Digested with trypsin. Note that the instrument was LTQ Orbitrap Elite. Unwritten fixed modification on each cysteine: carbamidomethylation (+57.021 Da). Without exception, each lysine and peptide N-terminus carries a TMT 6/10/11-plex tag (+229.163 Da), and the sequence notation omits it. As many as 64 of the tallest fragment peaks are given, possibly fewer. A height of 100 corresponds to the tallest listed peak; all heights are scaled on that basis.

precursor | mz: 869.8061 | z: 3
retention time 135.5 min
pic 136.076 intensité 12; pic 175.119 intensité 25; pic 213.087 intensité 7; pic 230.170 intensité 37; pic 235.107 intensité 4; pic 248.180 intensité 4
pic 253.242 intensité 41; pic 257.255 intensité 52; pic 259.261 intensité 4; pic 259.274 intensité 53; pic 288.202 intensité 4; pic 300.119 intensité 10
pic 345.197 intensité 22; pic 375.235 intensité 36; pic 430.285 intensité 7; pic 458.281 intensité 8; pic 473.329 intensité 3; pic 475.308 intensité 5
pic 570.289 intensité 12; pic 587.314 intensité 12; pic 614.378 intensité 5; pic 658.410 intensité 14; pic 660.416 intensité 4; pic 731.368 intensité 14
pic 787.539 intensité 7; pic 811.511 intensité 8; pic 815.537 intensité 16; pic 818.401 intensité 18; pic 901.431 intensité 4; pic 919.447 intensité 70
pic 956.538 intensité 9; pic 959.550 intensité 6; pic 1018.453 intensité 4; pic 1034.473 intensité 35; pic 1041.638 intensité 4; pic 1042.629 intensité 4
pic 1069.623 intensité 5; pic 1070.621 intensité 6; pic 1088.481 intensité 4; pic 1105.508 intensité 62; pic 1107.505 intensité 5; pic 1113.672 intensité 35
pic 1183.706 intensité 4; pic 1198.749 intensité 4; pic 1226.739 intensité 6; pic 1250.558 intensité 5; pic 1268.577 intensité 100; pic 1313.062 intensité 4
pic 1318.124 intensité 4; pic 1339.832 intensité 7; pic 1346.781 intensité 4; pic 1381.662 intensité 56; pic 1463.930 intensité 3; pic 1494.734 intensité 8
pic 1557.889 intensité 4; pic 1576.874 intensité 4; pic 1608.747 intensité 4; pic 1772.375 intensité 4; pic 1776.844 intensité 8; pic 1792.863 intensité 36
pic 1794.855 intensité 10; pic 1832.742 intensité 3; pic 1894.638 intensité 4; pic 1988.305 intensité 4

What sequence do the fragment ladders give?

Charge 3+ and m/z 869.8061 put the neutral mass of the precursor at 2606.396 Da.

y series, C-terminal end first, starting from the mass of water plus a proton (19.018):
y1 175.119: +156.101 = R
y2 288.202: +113.083 = L/I
y3 375.235: +87.033 = S
y5 587.314: +212.079 = a gap consistent with D + P
y7 731.368: +144.054 = a gap consistent with G + S
y8 818.401: +87.033 = S
y9 919.447: +101.046 = T
y10 1034.473: +115.026 = D
y11 1105.508: +71.035 = A
y12 1268.577: +163.069 = Y
y13 1381.662: +113.085 = L/I
y14 1494.734: +113.072 = L/I
y 1792.863: +298.129 = a gap of unknown composition
Subtract the last y ion from the whole peptide (MH+): 814.54 = a gap of unknown composition

b ladder, read from the N-terminal end, beginning with a proton (1.007):
b1 345.197: +344.190 = D with the terminal +229.16
b2 458.281: +113.084 = L/I
b3 815.537: +357.256 = K(+229.16)
b 1113.672: +298.135 = a gap of unknown composition
b 1226.739: +113.067 = L/I
b 1339.832: +113.093 = L/I

These singly charged ions give only part of the sequence: DLK{298.135}LLYADTS{144.054}{212.079}SLR. I and L are not distinguished.

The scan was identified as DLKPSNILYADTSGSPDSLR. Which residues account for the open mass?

298.135 = PSN (calculated 298.128)
144.054 = GS (calculated 144.053)
212.079 = PD (calculated 212.080)
Peptide mass: 2606.396 Da (calculated).

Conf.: confident
Peak identities: 136.076 (immonium Y); 175.119 (y1); 213.087 (PD internal); 230.170 (intact tag); 235.107 (YA internal); 288.202 (y2); 300.119 (SPD internal); 345.197 (b1); 375.235 (y3); 430.285 (a2); 458.281 (b2); 570.289 (y5-NH3); 587.314 (y5); 731.368 (y7); 787.539 (a3); 815.537 (b3); 818.401 (y8); 901.431 (y9-H2O); 919.447 (y9); 1034.473 (y10); 1088.481 (y11-NH3); 1105.508 (y11); 1113.672 (b6); 1198.749 (a7); 1226.739 (b7); 1250.558 (y12-H2O); 1268.577 (y12); 1339.832 (b8); 1381.662 (y13); 1494.734 (y14); 1792.863 (y17)